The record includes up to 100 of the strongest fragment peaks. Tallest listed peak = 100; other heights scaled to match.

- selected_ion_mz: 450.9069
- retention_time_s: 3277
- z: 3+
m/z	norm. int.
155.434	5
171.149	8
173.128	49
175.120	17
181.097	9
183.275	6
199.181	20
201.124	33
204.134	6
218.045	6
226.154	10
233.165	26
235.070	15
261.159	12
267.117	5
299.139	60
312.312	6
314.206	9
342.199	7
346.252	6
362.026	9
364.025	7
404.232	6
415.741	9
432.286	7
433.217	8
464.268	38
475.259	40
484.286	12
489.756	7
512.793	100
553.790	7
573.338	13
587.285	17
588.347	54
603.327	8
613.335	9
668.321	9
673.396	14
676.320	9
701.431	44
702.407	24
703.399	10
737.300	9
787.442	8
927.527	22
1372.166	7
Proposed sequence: YYPPKEIVE(cam)R - 80%
Observed mass: 1349.699 Da
Fragment ions:
- y1, 175.12
- y2(2+), 181.10
- a2, 299.14
- y8(3+), 342.20
- y6(2+), 415.74
- y7(2+), 464.27
- y8(2+), 512.79
- y4, 573.34
- y7, 927.53

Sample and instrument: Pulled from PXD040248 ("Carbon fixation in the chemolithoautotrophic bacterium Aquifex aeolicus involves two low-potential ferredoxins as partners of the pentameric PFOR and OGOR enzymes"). In terms of species, the sample is from Aquifex aeolicus. Recorded for this sample: strain: VF5; material: cells; medium: SME mineral medium with H2/CO2 and thiosulfate; time: late exponential phase; extract: soluble fraction. Digested with trypsin. MS instrument: Q Exactive | fragmentation: HCD.